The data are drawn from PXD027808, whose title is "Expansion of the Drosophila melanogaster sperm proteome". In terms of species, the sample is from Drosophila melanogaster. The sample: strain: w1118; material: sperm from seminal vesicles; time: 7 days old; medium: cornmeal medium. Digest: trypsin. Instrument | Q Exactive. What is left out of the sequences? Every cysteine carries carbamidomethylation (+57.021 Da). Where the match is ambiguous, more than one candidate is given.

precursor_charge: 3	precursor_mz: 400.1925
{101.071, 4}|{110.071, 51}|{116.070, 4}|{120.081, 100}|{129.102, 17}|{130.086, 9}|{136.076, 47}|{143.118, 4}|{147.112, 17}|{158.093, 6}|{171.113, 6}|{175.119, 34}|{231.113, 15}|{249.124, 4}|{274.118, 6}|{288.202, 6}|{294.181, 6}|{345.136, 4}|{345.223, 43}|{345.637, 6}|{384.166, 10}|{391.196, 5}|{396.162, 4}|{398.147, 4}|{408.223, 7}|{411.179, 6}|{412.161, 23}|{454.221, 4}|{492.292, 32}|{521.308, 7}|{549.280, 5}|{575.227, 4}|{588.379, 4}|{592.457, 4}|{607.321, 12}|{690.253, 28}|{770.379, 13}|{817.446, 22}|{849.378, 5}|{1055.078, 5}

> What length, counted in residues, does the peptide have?
9 residues.

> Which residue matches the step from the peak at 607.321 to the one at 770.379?
Gap: 163.058 | Match: tyrosine (Y) | Residue mass: 163.063

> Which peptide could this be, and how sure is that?
QYHYDFGLR, 99%

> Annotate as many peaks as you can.
ion	m/z
y1	175.119
y2	288.202
y3	345.223
y4	492.292
y5	607.321
y6	770.379
y7++	454.221
y1-NH3	158.093
b2-H2O	274.118
b3-H2O	411.179
b3-NH3	412.161
b4-NH3	575.227
b5-NH3	690.253
b5-H2O++	345.136
a1	101.071
int. GL-CO	143.118
int. GL	171.113
Imm-H	110.071
Imm-F	120.081
Imm-Y	136.076

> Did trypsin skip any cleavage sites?
Zero missed sites.

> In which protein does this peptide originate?
Dynein axonemal heavy chain 2 (kl-2, Q5LJP0), residues 1990 to 1998 (not unique: other genes encoding it, 1).